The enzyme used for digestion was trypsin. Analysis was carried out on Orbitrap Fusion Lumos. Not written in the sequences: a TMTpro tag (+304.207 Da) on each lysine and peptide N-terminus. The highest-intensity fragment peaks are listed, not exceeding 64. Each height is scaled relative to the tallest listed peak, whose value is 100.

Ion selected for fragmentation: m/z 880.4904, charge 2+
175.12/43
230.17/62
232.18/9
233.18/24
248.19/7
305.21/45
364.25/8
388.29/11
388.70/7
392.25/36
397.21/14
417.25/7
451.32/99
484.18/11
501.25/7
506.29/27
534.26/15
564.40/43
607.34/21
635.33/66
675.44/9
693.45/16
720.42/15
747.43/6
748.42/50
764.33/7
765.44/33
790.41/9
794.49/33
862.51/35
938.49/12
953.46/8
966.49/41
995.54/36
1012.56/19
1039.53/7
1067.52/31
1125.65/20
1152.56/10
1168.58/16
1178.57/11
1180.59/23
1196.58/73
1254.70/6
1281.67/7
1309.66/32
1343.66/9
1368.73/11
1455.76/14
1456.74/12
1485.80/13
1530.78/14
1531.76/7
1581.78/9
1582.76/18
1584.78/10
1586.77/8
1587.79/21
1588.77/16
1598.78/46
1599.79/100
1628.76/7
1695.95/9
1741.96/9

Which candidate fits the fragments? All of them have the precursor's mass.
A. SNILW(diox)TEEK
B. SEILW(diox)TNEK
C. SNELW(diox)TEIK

C.

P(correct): 90%
Peak annotations:
cleaved tag	305.21
a1+	364.25
b1+	392.25
y1+	451.32
b2+	506.29
y2+	564.40
a3+	607.34
b3+	635.33
y3-H2O+	675.44
y3+	693.45
a4+	720.42
b4+	748.42
y4+	794.49
a5+	938.49
b5+	966.49
y5-NH3+	995.54
y5+	1012.56
b6+	1067.52
y6+	1125.65
a7+	1168.58
b7-H2O+	1178.57
b7+	1196.58
y7+	1254.70
a8+	1281.67
b8+	1309.66
y8+	1368.73